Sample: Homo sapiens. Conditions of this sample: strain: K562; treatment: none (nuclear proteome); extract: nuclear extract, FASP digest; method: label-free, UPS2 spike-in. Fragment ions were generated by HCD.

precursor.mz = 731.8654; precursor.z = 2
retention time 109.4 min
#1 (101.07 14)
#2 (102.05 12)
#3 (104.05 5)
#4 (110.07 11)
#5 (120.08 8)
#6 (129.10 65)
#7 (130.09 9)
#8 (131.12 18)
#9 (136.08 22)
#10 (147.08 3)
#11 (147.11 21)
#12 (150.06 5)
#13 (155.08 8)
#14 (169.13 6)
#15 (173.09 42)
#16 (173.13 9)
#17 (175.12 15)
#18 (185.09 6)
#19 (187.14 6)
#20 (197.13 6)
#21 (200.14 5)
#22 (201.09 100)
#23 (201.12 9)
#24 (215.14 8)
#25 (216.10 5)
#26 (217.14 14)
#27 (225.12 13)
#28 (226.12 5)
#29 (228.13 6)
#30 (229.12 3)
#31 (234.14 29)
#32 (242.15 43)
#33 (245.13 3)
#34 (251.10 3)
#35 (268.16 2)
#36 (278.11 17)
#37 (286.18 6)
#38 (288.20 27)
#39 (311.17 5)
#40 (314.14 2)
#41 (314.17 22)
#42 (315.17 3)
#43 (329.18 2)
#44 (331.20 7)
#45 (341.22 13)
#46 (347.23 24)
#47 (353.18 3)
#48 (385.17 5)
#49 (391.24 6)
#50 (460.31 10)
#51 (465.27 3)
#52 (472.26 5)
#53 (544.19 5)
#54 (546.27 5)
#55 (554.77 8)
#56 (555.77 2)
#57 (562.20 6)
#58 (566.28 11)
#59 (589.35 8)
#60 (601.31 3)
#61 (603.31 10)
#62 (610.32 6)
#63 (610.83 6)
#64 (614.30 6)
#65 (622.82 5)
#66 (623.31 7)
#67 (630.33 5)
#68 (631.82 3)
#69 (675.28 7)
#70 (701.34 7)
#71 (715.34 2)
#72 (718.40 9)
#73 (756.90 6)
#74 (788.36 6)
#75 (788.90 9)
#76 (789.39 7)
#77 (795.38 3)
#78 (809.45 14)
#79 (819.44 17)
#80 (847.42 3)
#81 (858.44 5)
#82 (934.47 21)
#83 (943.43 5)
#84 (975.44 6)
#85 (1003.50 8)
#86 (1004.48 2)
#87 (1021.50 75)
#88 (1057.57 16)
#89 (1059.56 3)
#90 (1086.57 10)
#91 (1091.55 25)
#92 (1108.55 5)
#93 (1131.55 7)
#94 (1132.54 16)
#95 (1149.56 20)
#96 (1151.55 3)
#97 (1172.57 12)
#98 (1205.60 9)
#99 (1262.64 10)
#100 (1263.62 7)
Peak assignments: 101.07 (immonium Q) | 102.05 (immonium E) | 129.10 (y1-H2O) | 130.09 (y1-NH3) | 147.11 (y1) | 173.09 (a2) | 173.13 (internal LS-CO) | 201.09 (b2) | 201.12 (internal LS) | 216.10 (internal QS) | 234.14 (y2) | 242.15 (internal LQ) | 286.18 (a3) | 311.17 (internal LQS-H2O) | 314.17 (b3) | 329.18 (internal LQS) | 347.23 (y3) | 460.31 (y4) | 566.28 (y10-H2O^2) | 589.35 (y5) | 622.82 (y11-H2O^2) | 623.31 (y11-NH3^2) | 631.82 (y11^2) | 718.40 (y6) | 819.44 (y7) | 934.47 (y8) | 1003.50 (y9-H2O) | 1004.48 (y9-NH3) | 1021.50 (y9) | 1131.55 (y10-H2O) | 1132.54 (y10-NH3) | 1149.56 (y10) | 1262.64 (y11)
Interpretation: AELQSDTEEILSK [99%]
Elemental formula: C61H103N15O26
Monoisotopic mass: 1461.7199 Da
Mass error: -2.5 ppm
Cleavages seen: 11 of 12
Organism: Homo sapiens
Measured neutral mass: 1461.716 Da